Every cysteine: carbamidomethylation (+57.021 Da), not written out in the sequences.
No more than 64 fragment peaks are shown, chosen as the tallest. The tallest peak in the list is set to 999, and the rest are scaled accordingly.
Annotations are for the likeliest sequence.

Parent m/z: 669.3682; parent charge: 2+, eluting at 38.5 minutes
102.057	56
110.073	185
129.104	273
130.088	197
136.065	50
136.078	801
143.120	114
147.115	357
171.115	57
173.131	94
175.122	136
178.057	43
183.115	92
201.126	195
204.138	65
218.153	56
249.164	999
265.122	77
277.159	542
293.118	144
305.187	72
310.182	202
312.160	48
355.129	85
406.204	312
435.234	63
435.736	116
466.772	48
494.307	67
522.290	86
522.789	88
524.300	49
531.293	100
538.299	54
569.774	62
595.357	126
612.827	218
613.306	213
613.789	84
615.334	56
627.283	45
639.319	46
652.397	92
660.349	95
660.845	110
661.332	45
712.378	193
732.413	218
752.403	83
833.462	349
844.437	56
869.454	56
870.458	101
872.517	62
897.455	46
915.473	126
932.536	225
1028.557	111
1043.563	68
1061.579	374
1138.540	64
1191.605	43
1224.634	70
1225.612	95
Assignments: 249.164 is a2, 136.078 is Y immonium, 277.159 is b2, 1061.579 is y9, 147.115 is y1, 833.462 is y7, 406.204 is b3, 129.104 is y1-H2O, 932.536 is y8, 612.827 is y10++, 732.413 is y6, 310.182 is y2, 130.088 is y1-NH3, 201.126 is int(VT), 110.073 is H immonium, 293.118 is int(YE), 595.357 is y5, 915.473 is b8, 1028.557 is b9, 531.293 is y9++, 173.131 is int(VT-CO), 183.115 is int(VT-H2O), 522.789 is y9-H2O++ isotope, 522.290 is y9-H2O++, 265.122 is int(YE-CO), 1224.634 is y10, 1043.563 is y9-H2O, 494.307 is y4, 102.057 is E immonium, 844.437 is b7, 466.772 is y8++, 897.455 is b8-H2O
Interpretation: LYEVTHTALYK
P(correct): 99%
Also possible: n/a
Mods: none
Formula: C63H96N14O18
Calculated monoisotopic mass: 1336.7027 Da
Precursor mass error: +14.3 ppm
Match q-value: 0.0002
Source protein: Methionine aminopeptidase (mapA, A0A2X0QEF2)
Species: Brochothrix thermosphacta
Measured neutral mass: 1336.722 Da
Order not fixed by the main ion series: none

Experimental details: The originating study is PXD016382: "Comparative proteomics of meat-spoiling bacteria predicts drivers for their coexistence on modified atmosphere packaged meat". Experimental condition: material: bacterial cells; medium: meat simulation medium; time: exponential growth phase. Proteolytic enzyme: trypsin. Acquired on Q Exactive HF-X with HCD.